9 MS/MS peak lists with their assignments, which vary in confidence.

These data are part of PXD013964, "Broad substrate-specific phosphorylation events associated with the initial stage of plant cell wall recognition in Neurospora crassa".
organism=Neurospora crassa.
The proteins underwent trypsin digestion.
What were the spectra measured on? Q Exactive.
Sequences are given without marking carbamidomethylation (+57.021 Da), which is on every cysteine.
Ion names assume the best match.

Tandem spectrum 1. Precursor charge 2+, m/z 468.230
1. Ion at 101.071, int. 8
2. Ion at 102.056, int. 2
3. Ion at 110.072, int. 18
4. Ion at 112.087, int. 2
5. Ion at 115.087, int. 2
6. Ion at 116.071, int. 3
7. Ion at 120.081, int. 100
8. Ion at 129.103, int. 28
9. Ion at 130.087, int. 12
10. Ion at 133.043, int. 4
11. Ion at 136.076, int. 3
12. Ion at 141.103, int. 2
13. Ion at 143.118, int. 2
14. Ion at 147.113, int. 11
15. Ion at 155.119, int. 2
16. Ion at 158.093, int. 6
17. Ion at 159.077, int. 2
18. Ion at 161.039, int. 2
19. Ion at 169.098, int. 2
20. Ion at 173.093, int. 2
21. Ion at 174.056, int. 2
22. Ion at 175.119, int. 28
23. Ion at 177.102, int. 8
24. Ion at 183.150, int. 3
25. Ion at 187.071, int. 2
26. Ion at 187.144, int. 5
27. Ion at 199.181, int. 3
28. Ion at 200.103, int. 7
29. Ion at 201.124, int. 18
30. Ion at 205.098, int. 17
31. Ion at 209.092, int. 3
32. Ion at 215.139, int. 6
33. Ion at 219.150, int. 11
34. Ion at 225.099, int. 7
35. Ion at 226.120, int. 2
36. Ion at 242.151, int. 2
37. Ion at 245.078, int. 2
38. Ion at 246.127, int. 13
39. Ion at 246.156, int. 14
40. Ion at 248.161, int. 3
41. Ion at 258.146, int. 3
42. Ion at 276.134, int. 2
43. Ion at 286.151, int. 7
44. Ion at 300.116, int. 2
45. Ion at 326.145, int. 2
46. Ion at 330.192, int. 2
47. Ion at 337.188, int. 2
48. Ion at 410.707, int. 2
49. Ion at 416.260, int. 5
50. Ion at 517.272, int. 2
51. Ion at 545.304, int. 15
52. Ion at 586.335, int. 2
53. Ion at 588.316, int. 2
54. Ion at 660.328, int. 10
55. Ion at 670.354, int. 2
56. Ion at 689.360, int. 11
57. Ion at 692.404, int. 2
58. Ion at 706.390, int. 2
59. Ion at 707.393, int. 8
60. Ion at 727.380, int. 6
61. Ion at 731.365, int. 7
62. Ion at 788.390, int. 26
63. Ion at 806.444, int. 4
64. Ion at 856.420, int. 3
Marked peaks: y(1) +R at 175.12 | y(3) +IQ at 416.26 | y(4) +E at 545.30 | y(5) +D at 660.33 | y(6) +A at 731.37 | y(7) +G at 788.39 | b(2) +FG at 205.10 | b(3) +A at 276.13 | y(1)-NH3 at 158.09 | y(2)-NH3 at 286.15 | a(2) at 177.10 | int. AD-CO at 159.08 | int. AD at 187.07 | int. IQ at 242.15 | int. DE at 245.08 | imm. Q at 101.07 | imm. E at 102.06 | imm. R-NH3 at 112.09 | imm. F at 120.08
Rank 1: FGADEIQR (good)
Modified residues: none
Calculated mass: 934.4508 Da
Intensity explained: 50%
Bonds covered: 6 of 7

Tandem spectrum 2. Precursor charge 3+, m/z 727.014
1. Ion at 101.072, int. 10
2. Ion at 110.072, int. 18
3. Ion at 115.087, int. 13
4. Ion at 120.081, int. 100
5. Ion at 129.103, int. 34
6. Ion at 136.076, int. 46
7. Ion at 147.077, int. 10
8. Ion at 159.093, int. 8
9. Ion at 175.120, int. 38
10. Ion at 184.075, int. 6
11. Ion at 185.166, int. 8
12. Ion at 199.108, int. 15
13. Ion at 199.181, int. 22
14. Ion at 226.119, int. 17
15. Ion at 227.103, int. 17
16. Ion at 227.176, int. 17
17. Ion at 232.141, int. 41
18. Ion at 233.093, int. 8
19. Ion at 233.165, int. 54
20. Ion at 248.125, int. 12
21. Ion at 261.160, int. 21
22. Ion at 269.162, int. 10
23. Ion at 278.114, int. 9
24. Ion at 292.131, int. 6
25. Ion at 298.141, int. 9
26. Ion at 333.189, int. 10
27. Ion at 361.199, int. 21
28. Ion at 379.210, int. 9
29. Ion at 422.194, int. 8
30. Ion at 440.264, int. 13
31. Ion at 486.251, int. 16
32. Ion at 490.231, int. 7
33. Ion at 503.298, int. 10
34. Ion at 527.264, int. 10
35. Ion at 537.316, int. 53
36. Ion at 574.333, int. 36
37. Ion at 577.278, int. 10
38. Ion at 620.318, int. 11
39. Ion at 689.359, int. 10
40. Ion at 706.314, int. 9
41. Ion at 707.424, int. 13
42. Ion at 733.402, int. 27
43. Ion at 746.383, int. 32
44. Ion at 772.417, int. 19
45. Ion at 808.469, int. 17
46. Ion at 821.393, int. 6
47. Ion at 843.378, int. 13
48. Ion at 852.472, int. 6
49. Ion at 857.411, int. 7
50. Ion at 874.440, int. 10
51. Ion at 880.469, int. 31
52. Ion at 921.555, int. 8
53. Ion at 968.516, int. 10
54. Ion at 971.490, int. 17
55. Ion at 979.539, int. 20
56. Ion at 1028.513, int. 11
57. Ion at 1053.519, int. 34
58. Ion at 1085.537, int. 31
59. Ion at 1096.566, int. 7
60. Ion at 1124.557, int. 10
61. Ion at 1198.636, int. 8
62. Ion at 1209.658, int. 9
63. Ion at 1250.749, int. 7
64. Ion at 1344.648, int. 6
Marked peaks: y(1) +R at 175.12 | y(2) +G at 232.14 | y(5) +VMD at 577.28 | y(6) +E at 706.31 | y(7) +H at 843.38 | y(7) 2+ at 422.19 | y(9) +PI at 1053.52 | y(9) 2+ at 527.26 | y(10) +A at 1124.56 | y(12) +GY at 1344.65 | y(15) 2+ +PEA at 821.39 | b(2) +FI at 261.16 | a(2) at 233.17 | int. AGY at 292.13 | int. PEA at 298.14 | imm. H at 110.07 | imm. F at 120.08 | imm. Y at 136.08
Rank 1: FIYNPEAGYAPIHEVMDGR (firm)
Modified residues: none
Calculated mass: 2178.0204 Da
Intensity explained: 39%
Bonds covered: 10 of 18

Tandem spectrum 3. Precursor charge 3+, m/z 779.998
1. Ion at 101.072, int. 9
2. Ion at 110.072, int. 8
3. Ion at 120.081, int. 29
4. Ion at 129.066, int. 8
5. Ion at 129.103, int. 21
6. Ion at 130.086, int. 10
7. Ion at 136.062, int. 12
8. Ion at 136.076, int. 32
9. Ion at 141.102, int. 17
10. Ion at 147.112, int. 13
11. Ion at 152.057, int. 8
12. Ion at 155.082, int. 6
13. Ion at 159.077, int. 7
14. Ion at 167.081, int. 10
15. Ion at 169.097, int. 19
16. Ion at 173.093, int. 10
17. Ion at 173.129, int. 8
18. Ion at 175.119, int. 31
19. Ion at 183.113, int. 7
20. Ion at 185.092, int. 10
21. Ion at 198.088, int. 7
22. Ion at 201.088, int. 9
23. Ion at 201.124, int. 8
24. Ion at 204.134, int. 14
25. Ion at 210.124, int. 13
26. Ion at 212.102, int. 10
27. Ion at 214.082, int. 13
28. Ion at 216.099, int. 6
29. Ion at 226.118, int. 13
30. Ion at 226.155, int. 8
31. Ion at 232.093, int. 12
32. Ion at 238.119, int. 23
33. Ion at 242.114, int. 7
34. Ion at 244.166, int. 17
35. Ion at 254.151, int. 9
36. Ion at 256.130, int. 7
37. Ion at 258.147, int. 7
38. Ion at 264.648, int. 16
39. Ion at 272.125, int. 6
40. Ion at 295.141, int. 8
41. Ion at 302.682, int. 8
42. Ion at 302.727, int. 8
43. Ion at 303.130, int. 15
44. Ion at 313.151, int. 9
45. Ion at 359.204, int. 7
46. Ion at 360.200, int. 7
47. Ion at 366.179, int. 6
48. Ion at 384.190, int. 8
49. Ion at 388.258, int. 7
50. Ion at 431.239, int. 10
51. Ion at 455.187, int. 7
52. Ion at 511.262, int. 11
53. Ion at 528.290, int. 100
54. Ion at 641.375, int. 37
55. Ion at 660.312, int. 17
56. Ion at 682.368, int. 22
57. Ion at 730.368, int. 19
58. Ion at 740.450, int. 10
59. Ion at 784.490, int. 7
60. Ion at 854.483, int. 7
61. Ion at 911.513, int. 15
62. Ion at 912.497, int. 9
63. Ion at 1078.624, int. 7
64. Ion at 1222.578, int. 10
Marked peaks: y(1) +R at 175.12 | y(3) +GQ at 360.20 | y(4) +A at 431.24 | y(5) +P at 528.29 | y(5) 2+ at 264.65 | y(6) +L at 641.38 | y(7) +V at 740.45 | y(8) +N at 854.48 | y(9) +G at 911.51 | b(3) +SSG at 232.09 | b(4) +A at 303.13 | y(5)-NH3 at 511.26 | y(12)-NH3 2+ at 660.31 | b(3)-H2O at 214.08 | int. SGA-H2O at 198.09 | int. SGA at 216.10 | int. PAG at 226.12 | imm. Q at 101.07 | imm. Y at 136.08
Rank 1: SSGAST(ph)PNYGM(ox)DYGNVLPAGQR (tentative) / SSGASTPNYGM(ox)DY(ph)GNVLPAGQR (speculative) / SSGAS(ph)TPNYGM(ox)DYGNVLPAGQR (speculative) / SSGASTPNY(ph)GM(ox)DYGNVLPAGQR (speculative)
Localization is not certain.

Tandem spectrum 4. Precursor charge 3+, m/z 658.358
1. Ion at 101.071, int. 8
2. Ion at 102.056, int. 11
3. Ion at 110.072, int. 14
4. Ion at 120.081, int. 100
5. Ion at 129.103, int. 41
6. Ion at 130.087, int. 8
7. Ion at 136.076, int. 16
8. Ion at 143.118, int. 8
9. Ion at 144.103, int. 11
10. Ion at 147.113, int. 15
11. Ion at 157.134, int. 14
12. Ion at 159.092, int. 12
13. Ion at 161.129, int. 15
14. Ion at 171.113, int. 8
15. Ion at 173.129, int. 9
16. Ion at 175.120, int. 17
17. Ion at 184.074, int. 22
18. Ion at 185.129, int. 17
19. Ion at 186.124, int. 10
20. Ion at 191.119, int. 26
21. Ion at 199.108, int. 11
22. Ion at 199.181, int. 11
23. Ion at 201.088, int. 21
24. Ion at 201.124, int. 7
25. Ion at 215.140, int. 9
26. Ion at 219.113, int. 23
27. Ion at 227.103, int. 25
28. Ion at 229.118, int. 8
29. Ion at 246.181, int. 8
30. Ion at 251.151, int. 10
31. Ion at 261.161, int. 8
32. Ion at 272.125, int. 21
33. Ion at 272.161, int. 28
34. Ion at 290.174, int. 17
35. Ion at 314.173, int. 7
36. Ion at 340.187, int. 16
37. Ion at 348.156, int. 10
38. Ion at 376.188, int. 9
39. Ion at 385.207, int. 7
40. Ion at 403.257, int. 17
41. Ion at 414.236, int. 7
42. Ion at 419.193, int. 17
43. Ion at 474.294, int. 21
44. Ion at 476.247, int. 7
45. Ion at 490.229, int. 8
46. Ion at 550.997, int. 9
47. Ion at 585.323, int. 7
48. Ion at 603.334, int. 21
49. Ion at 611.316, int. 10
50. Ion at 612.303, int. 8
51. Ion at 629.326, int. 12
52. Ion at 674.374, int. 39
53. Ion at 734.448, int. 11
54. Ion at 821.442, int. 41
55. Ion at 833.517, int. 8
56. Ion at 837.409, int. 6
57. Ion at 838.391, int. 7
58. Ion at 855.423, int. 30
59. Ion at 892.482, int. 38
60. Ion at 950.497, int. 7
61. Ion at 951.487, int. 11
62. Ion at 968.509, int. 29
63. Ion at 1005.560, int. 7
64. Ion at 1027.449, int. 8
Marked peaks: y(1) +K at 147.11 | y(2) +V at 246.18 | y(6) at 734.45 | y(7) +V at 833.52 | b(2) +LH at 251.15 | b(9) at 1027.45 | y(1)-H2O at 129.10 | y(1)-NH3 at 130.09 | b(15)-H2O 2+ at 855.42 | int. DLF at 376.19 | int. GLVD at 385.21 | imm. Q at 101.07 | imm. E at 102.06 | imm. H at 110.07 | imm. F at 120.08
Rank 1: LHQEFDEAGLVDLFLVK (good)
Modified residues: none
Calculated mass: 1972.0306 Da
Intensity explained: 28%
Bonds covered: 6 of 16

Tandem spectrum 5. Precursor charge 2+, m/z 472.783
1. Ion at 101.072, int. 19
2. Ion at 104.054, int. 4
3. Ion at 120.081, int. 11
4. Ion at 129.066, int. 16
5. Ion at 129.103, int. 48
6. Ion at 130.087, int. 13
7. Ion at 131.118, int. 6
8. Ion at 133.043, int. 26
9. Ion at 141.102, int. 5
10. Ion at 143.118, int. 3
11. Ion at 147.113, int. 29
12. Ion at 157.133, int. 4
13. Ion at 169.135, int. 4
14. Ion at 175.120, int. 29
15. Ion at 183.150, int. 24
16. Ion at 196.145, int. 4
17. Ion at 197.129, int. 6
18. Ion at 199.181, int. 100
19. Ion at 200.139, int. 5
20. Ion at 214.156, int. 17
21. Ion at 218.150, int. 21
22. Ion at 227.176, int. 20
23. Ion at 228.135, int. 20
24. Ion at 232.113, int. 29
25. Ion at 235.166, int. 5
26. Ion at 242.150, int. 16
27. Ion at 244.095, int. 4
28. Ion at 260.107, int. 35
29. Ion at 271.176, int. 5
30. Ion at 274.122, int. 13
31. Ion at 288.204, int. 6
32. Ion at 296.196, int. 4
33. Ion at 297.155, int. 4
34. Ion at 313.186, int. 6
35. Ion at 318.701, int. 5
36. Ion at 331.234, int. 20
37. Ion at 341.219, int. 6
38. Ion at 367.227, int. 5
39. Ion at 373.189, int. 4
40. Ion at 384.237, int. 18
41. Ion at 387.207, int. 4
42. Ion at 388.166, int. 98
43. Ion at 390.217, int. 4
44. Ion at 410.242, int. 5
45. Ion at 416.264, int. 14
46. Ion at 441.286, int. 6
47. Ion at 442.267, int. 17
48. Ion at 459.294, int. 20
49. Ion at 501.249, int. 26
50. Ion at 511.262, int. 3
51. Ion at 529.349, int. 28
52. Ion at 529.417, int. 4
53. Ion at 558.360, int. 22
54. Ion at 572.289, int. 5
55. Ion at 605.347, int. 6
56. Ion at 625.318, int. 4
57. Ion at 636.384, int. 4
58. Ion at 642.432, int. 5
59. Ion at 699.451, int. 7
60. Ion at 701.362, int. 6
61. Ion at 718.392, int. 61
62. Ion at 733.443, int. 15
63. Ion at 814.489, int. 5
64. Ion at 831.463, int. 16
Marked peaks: y(1) +K at 147.11 | y(2) +A at 218.15 | y(3) +I at 331.23 | y(4) +Q at 459.29 | y(5) +V at 558.36 | y(6) +C at 718.39 | b(2) +LL at 227.18 | b(3) +C at 387.21 | y(1)-H2O at 129.10 | y(1)-NH3 at 130.09 | y(2)-H2O at 200.14 | y(4)-NH3 at 442.27 | y(6)-NH3 at 701.36 | a(2) at 199.18 | int. QIA at 313.19 | int. VQI at 341.22 | int. LCV at 373.19 | int. CVQ at 388.17 | int. LCVQ at 501.25 | imm. Q at 101.07 | imm. C(cam) at 133.04
Rank 1: LLCVQIAK (firm)
Modified residues: only the fixed ones
Calculated mass: 943.5525 Da
Intensity explained: 57%
Bonds covered: 6 of 7

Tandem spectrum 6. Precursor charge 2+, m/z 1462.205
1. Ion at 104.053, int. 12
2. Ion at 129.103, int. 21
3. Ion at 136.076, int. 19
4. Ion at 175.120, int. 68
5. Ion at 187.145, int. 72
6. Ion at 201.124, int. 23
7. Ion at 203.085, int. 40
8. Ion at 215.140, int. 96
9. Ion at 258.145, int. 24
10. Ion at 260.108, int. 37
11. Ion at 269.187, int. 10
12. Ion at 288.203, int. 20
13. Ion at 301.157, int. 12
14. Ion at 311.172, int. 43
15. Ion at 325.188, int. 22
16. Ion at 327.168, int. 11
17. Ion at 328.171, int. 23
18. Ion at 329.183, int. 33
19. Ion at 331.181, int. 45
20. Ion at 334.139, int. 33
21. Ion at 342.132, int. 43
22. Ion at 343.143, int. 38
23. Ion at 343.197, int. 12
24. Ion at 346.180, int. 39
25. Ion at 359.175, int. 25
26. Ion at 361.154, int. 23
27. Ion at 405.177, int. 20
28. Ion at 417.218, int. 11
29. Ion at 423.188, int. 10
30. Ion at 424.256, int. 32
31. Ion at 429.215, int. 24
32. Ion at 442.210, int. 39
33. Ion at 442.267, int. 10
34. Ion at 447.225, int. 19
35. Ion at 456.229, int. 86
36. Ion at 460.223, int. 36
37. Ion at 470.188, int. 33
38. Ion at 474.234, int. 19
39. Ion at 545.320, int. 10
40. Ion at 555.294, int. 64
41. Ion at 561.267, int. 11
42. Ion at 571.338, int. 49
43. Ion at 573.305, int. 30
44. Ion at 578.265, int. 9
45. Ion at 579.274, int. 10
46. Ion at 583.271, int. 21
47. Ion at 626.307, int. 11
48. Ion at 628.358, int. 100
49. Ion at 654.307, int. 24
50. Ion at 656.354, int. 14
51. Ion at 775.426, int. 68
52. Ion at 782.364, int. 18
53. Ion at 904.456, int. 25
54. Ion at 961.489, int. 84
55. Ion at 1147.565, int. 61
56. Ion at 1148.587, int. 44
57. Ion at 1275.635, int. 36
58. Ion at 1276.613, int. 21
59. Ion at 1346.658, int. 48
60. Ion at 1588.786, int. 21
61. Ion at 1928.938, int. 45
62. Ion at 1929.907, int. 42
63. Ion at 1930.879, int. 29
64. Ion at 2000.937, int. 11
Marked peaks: y(1) +R at 175.12 | y(2) +L at 288.20 | y(4) +PW at 571.34 | y(5) +G at 628.36 | y(6) +F at 775.43 | y(7) +E at 904.46 | y(8) +G at 961.49 | y(9) +W at 1147.57 | y(10) +Q at 1275.64 | y(11) +A at 1346.66 | y(16) at 1928.94 | b(2) +TI at 215.14 | b(3) +M at 346.18 | b(4) +A at 417.22 | b(5) +G at 474.23 | b(6) +V at 573.31 | b(3)-H2O at 328.17 | b(5)-H2O at 456.23 | b(6)-H2O at 555.29 | b(7)-H2O at 656.35 | a(2) at 187.15 | int. VT at 201.12 | int. MA at 203.09 | int. GVT at 258.15 | int. MAG at 260.11 | int. AGVT at 329.18 | int. GEF at 334.14 | int. PED at 342.13 | int. MAGV at 359.18 | int. TSYA at 423.19 | int. PEDQ at 470.19 | int. PEDQL at 583.27 | int. PEDQLA at 654.31 | imm. M at 104.05 | imm. Y at 136.08
Rank 1: TIMAGVTSYAPEDQLAQWGEFGPWLR (firm)
Modified residues: none
Calculated mass: 2922.4011 Da
Intensity explained: 69%
Bonds covered: 16 of 25

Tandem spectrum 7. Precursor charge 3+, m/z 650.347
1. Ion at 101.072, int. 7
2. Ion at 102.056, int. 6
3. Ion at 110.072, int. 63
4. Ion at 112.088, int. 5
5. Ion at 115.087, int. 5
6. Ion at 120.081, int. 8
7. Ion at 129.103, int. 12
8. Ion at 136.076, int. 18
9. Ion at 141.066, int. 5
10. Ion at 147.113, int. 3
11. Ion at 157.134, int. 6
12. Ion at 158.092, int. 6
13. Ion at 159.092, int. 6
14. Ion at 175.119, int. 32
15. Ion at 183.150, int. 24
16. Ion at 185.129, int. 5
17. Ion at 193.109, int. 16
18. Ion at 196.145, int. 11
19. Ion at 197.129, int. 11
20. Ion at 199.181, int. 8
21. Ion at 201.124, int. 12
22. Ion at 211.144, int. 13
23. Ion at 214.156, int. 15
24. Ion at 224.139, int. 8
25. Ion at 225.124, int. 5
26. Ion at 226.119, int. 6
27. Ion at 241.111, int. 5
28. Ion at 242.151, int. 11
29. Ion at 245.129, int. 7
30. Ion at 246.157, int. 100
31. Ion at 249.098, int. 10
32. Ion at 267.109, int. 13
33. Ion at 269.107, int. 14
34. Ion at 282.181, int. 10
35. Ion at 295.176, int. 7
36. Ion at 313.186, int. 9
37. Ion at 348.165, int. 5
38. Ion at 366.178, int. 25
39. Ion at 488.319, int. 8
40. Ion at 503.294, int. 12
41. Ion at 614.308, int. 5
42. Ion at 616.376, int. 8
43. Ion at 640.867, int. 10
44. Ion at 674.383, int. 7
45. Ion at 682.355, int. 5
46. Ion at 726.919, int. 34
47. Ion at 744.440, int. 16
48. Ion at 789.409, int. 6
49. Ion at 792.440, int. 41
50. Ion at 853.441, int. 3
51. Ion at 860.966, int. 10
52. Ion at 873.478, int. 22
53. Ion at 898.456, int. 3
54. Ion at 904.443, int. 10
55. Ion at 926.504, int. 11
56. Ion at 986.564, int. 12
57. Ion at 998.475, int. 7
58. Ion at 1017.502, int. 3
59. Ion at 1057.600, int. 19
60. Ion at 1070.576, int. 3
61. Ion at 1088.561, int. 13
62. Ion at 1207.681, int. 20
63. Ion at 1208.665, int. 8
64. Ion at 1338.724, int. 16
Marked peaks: y(1) +R at 175.12 | y(2) +A at 246.16 | y(8) at 926.50 | y(13) 2+ at 726.92 | y(14) 2+ +M at 792.44 | y(15) 2+ +H at 860.97 | b(3) +VEH at 366.18 | y(1)-NH3 at 158.09 | b(3)-H2O at 348.17 | a(2) at 201.12 | int. PQ at 226.12 | int. HM-CO at 241.11 | int. EH-H2O at 249.10 | int. EH at 267.11 | int. HM at 269.11 | imm. Q at 101.07 | imm. E at 102.06 | imm. H at 110.07 | imm. R-NH3 at 112.09
Rank 1: VEHMGSLLRPQNLLDAR (good)
Modified residues: none
Calculated mass: 1948.0313 Da
Intensity explained: 48%
Bonds covered: 6 of 16

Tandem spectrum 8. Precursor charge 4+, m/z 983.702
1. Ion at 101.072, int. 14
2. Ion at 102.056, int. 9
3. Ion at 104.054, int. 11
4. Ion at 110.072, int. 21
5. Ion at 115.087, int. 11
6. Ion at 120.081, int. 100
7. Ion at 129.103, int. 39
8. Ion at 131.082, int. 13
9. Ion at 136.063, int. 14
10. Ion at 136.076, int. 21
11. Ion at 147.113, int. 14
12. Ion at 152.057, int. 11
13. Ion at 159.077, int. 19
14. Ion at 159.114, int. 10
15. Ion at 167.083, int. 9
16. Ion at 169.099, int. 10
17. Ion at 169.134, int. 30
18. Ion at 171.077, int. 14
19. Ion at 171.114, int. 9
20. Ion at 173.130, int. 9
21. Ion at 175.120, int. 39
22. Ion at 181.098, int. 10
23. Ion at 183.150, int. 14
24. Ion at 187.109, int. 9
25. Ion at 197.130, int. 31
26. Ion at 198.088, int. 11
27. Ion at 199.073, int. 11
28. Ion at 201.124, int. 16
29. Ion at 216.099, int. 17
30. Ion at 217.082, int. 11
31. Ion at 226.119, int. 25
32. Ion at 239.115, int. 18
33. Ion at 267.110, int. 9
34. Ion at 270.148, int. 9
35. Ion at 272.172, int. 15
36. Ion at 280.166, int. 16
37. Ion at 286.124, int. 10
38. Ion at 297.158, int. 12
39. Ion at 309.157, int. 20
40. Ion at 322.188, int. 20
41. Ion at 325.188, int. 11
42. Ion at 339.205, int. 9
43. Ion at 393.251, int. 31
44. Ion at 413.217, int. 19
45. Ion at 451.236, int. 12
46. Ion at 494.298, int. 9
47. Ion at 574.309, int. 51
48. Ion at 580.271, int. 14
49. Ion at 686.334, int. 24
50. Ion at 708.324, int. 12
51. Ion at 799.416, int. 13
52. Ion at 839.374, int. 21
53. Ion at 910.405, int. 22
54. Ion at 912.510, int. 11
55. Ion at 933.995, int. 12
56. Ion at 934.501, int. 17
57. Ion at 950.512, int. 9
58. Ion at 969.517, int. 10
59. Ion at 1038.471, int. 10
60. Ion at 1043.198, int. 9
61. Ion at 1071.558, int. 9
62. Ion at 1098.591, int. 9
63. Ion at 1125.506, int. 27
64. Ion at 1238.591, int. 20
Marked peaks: y(1) +K at 147.11 | y(3) +HE at 413.22 | y(5) +SW at 686.33 | y(6) +L at 799.42 | y(7) +L at 912.51 | y(9) +SV at 1098.59 | y(1)-H2O at 129.10 | b(3)-H3PO4 at 286.12 | int. GSA-H2O at 198.09 | int. GSA at 216.10 | int. PQA at 297.16 | imm. Q at 101.07 | imm. E at 102.06 | imm. M at 104.05 | imm. H at 110.07 | imm. F at 120.08
Rank 1: AMT(ph)PQATGFSQVSQRPMAANESTGSAM(ox)SVLLSWHEK (speculative) / AMT(ph)PQATGFSQVSQRPM(ox)AANESTGSAMSVLLSWHEK (speculative)
Localization is not certain.

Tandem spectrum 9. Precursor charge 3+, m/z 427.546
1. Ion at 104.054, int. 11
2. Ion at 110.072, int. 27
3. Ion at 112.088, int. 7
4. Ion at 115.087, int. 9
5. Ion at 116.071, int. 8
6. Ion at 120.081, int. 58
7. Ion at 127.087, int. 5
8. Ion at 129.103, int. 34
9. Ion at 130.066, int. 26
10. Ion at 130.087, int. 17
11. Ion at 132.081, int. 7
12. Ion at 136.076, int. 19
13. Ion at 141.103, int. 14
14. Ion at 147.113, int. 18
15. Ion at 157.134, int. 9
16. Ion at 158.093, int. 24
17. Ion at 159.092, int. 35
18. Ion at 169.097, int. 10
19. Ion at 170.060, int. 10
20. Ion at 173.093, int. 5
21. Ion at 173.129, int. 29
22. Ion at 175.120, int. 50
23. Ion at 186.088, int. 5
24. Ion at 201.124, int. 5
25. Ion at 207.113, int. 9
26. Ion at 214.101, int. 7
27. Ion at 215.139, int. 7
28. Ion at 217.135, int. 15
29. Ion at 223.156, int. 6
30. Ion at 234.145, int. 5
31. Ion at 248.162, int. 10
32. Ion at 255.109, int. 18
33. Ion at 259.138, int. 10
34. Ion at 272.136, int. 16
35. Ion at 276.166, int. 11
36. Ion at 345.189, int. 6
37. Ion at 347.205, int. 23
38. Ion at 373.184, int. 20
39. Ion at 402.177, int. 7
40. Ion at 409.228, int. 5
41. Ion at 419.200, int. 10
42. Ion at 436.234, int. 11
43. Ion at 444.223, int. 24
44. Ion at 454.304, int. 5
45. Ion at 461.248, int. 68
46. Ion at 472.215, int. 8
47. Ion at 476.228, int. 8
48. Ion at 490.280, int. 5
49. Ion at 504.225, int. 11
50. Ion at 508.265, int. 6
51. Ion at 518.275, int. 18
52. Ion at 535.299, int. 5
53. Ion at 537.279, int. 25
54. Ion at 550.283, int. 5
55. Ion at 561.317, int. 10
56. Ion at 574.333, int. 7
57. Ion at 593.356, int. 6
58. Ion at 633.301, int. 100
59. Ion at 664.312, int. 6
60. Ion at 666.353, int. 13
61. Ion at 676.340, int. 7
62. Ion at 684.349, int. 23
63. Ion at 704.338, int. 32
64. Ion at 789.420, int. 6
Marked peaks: y(1) +K at 147.11 | y(2) +T at 248.16 | b(3) +RSE at 373.18 | b(4) +M at 504.23 | y(1)-H2O at 129.10 | y(1)-NH3 at 130.09 | y(2)-NH3 2+ at 116.07 | a(3) at 345.19 | a(4) at 476.23 | imm. M at 104.05 | imm. R-NH3 at 112.09 | imm. W at 159.09
Rank 1: RSEMWTEITK (good)
Modified residues: none
Calculated mass: 1279.6231 Da
Intensity explained: 18%
Bonds covered: 4 of 9